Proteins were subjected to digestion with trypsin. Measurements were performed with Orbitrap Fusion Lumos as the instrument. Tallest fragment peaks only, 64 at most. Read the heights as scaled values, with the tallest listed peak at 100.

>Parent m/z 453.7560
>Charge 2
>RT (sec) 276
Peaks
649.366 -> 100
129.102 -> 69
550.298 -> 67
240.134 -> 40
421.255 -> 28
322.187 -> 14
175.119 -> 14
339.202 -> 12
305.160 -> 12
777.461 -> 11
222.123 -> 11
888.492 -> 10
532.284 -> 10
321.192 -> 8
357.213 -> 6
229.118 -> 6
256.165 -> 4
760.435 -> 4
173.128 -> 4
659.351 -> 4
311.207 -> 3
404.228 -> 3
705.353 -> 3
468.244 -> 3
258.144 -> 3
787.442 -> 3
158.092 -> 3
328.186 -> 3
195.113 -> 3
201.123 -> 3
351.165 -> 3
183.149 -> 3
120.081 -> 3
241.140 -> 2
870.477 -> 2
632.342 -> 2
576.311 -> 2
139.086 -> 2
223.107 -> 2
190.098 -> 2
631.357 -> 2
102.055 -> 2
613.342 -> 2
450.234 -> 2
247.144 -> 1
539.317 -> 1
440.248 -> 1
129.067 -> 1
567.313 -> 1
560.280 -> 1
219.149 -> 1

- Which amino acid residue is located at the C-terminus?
  Arginine, symbol R.

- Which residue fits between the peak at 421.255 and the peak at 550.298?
  A difference of 129.043 is observed; it matches glutamate (E), residue mass 129.043.

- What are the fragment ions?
  175.12: y1; 322.19: y2; 421.26: y3; 550.30: y4; 649.37: y5; 777.46: y6; 258.14: b2; 357.21: b3; 158.09: y1-NH3; 305.16: y2-NH3; 404.23: y3-NH3; 532.28: y4-H2O; 631.36: y5-H2O; 632.34: y5-NH3; 760.44: y6-NH3; 240.13: b2-H2O; 339.20: b3-H2O; 468.24: b4-H2O; 567.31: b5-H2O; 102.06: a1; 201.12: int VE-CO; 219.15: int VF-CO; 229.12: int VE; 247.14: int VF; 328.19: int VEV; 120.08: imm F

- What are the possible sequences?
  {"EKVEVFR": "99%"}

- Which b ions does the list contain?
  b2 and b3.

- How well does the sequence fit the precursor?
  The calculated m/z equals 453.7558; accordingly, the error equals +0.4 ppm.

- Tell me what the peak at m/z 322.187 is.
  The peak at m/z 322.187 is the ion y2, which here means the last 2 residues (FR), charge 1+.